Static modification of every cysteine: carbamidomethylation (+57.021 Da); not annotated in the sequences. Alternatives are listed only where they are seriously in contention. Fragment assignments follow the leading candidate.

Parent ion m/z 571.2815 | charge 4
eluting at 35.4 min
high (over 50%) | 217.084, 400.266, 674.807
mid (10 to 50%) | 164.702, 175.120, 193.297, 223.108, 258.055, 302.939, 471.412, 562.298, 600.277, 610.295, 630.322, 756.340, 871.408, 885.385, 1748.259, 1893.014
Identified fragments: 674.807 is b13^2+ | 400.266 is y3 | 885.385 is b16^2+ | 756.340 is b14^2+ | 610.295 is b12^2+ | 175.120 is y1
Possible sequences:
1. GRTASETRSEGSEYEEIPKR | very likely
Modifications: none | Chemical formula: C93H152N30O37 | Calculated mass: 2281.0935 Da | Precursor mass error: +1.5 ppm | Intensity explained: 38% | Residues the ladder does not order: G1-S12, P18-K19

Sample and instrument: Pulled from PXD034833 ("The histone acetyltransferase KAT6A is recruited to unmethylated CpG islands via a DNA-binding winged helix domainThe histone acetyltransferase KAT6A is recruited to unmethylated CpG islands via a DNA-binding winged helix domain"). Biological source: Homo sapiens. Experimental condition: strain: HEK293; material: cells; extract: FLAG immunoprecipitation. Proteins were digested with trypsin. Which instrument and fragmentation? Q Exactive HF and HCD.